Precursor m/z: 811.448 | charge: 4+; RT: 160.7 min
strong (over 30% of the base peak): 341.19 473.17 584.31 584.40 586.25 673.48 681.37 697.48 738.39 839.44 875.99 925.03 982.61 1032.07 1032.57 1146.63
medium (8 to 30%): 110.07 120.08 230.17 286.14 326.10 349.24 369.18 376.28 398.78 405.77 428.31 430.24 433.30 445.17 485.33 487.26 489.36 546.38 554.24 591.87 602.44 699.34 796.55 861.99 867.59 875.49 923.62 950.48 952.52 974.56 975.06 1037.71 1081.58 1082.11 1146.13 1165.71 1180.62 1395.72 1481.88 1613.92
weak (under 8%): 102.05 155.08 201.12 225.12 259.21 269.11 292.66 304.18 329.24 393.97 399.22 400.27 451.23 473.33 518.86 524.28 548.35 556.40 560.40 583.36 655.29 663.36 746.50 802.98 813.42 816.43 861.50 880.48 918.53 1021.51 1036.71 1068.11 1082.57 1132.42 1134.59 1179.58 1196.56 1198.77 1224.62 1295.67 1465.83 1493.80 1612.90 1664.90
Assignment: (+229.16)-VVGVLVADLSLADMHVVDVELTGPPGPTGR, probability 99%
Chemical formula: C141[13C]4H241N36[15N]O44S; Share of listed intensity explained: 59%; Bonds covered: 20 of 29; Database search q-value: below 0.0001; Precursor neutral mass: 3241.763 Da
Peaks accounted for:
430.24  y4+
487.26  y5+
584.31  y6+
292.66  y6++
681.37  y7+
341.19  y7++
738.39  y8+
839.44  y9+
952.52  y10+
1180.62  y12+
1295.67  y13+
1493.80  y15+
329.24  b1+
428.31  b2+
485.33  b3+
584.40  b4+
697.48  b5+
796.55  b6+
867.59  b7+
982.61  b8+
1481.88  b13+
875.49  b15++
925.03  b16++
974.56  b17++
1032.07  b18++
1146.13  b20++
663.36  y7-H2O+
556.40  a4+
155.08  internal-GP
201.12  internal-LS
269.11  internal-MH
286.14  internal-VAD
399.22  internal-LVAD
451.23  internal-HVVD
102.05  imm. E
110.07  imm. H
230.17  tag ion
875.99  b15++ iso1
975.06  b17++ iso1
1032.57  b18++ iso1

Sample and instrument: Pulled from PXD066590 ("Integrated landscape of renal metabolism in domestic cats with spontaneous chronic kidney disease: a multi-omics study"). The sample analysed here came from Felis catus. Sample conditions: material: kidney medulla. Enzyme used for proteolysis: trypsin. Mass spectrometer: Orbitrap Fusion Lumos.